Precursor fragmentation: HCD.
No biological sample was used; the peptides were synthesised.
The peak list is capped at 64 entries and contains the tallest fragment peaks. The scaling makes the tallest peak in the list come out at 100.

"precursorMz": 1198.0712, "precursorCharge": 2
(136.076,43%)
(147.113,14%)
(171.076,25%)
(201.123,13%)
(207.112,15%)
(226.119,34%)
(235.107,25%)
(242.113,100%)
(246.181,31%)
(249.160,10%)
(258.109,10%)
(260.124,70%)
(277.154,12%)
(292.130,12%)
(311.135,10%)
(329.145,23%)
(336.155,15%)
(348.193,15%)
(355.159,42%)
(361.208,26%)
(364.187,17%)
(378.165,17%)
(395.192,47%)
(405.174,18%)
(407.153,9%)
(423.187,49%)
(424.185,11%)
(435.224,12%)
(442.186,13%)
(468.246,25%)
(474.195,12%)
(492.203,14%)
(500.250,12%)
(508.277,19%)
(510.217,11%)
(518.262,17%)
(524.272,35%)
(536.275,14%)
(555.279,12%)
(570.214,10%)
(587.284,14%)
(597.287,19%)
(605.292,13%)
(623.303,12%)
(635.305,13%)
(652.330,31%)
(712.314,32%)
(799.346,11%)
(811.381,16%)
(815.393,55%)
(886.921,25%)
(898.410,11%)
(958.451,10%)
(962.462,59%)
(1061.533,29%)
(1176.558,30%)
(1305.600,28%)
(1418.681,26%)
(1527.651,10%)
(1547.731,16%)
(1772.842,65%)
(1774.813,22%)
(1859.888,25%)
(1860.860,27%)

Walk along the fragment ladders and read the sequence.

Precursor m/z = 1198.0712, charge = 2+, neutral mass = 2394.128 Da.

Take water plus a proton (19.018) as the start and read the y series from the C-terminus:
y1 147.113: +128.095 = K
y2 246.181: +99.068 = V
y3 361.208: +115.027 = D
y4 524.272: +163.064 = Y
y5 652.330: +128.058 = Q
y6 815.393: +163.063 = Y
y7 962.462: +147.069 = F
y8 1061.533: +99.071 = V
y9 1176.558: +115.025 = D
y10 1305.600: +129.042 = E
y11 1418.681: +113.081 = L/I
y12 1547.731: +129.050 = E
y14 1772.842: +225.111 = a gap that may be P + Q (this step gives no order)
Subtract the last y ion from the whole peptide (MH+): 622.29 = an unresolved gap

b ladder, read from the N-terminal end, beginning with a proton (1.007):
b 260.124: +259.117 = a gap that may be C(+57.02) + V, or K + M, or M + Q (this step gives no order)
b 423.187: +163.063 = Y
b 536.275: +113.088 = L/I
b 623.303: +87.028 = S

These singly charged ions give only part of the sequence: <259.117>YLS<225.111>ELEDVFYQYDVK. Mass does not tell L from I, so L stands for either.

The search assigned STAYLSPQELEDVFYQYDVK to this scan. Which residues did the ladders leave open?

259.117 = STA (calculated 259.117)
225.111 = PQ (calculated 225.111)
Its calculated mass is 2394.127 Da, and the precursor gives 2394.128.

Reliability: high, 99%
Labelled peaks: 147.113 [y1+]; 246.181 [y2+]; 361.208 [y3+]; 524.272 [y4+]; 652.330 [y5+]; 815.393 [y6+]; 962.462 [y7+]; 1061.533 [y8+]; 1176.558 [y9+]; 1305.600 [y10+]; 1418.681 [y11+]; 1547.731 [y12+]; 1772.842 [y14+]; 886.921 [y14++]; 260.124 [b3+]; 423.187 [b4+]; 536.275 [b5+]; 623.303 [b6+]; 635.305 [y5-NH3+]; 171.076 [b2-H2O+]; 242.113 [b3-H2O+]; 405.174 [b4-H2O+]; 518.262 [b5-H2O+]; 605.292 [b6-H2O+]; 395.192 [a4+]; 508.277 [a5+]; 201.123 [LS internal]; 207.112 [AY-CO internal]; 226.119 [PQ internal]; 235.107 [AY internal]; 249.160 [YL-CO internal]; 258.109 [QE internal]; 277.154 [YL internal]; 292.130 [YQ internal]; 336.155 [TAY internal]; 348.193 [AYL internal]; 355.159 [PQE internal]; 364.187 [YLS internal]; 378.165 [YDV internal]; 407.153 [QYD internal]; 435.224 [AYLS internal]; 468.246 [PQEL internal]; 597.287 [PQELE internal]; 712.314 [PQELED internal]; 136.076 [Imm-Y]